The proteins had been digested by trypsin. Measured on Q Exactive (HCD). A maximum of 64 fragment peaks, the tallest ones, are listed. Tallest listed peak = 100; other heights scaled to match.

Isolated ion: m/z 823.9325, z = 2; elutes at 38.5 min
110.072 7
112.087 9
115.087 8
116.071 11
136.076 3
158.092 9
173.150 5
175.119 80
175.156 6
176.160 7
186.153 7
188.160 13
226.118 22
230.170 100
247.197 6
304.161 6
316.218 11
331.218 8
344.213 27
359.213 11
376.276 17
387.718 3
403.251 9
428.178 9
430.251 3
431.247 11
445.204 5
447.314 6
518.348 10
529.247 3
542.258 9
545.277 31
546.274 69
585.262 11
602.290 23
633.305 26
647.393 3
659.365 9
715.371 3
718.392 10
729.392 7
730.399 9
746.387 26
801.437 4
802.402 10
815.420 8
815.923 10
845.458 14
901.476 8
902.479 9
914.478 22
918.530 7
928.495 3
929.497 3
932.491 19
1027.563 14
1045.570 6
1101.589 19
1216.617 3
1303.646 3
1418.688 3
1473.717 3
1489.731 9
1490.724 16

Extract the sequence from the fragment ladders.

Converting the precursor at m/z 823.9325 (2+) to neutral mass gives 1645.850 Da.

y fragments, read from the C-terminus, starting with one water and one proton (19.018):
y1 175.119: +156.101 = R
y? 602.290: +427.171 = unidentified residues
y? 715.371: +113.081 = L/I
y? 802.402: +87.031 = S
y? 901.476: +99.074 = V
y? 1101.589: +200.113 = a mass that would fit L/I + S, or T + V
y? 1216.617: +115.028 = D
y? 1303.646: +87.029 = S
What remains between the final y ion and the whole peptide (MH+)? 343.21 = N with the terminal +229.16

For the b series, read from the N-terminus and start from a proton (1.007):
b1 344.213: +343.206 = N with the terminal +229.16
b2 431.247: +87.034 = S
b3 546.274: +115.027 = D
b4 633.305: +87.031 = S
b5 746.387: +113.082 = L/I
b6 845.458: +99.071 = V
b7 932.491: +87.033 = S
b8 1045.570: +113.079 = L/I

What the steps support is [TMT6plex]-NSDSLVSL(427.171 Da)R; they leave the rest open. L is written for L/I.

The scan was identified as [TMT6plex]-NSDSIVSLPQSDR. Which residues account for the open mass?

Gap 427.171 -> PQSD (427.170)
Total: 1645.847 Da calculated, 1645.850 Da from the precursor.

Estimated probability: 99%
Peak assignments: y1 = 175.119; y5 = 602.290; y6 = 715.371; y7 = 802.402; y8 = 901.476; y10 = 1101.589; y11 = 1216.617; y12 = 1303.646; b1 = 344.213; b2 = 431.247; b3 = 546.274; b4 = 633.305; b5 = 746.387; b6 = 845.458; b7 = 932.491; b8 = 1045.570; y1-NH3 = 158.092; y5-NH3 = 585.262; b3-NH3 = 529.247; b7-H2O = 914.478; b8-H2O = 1027.563; a1 = 316.218; a2 = 403.251; a5 = 718.392; parent-NH3++ = 815.420; internal PQ = 226.118; internal PQSD = 428.178; imm R-NH3 = 112.087; cleaved tag = 230.170; parent-NH3++ isotope = 815.923; y8 isotope = 902.479
Probably mixed in: [TMT6plex]-EADLAAQAEAAK[TMT6plex]/2 at m/z 823.46, with y1 = 376.276; b2 = 430.251; y2 = 447.314; y3 = 518.348; b3 = 545.277; y4 = 647.393; b7 = 928.495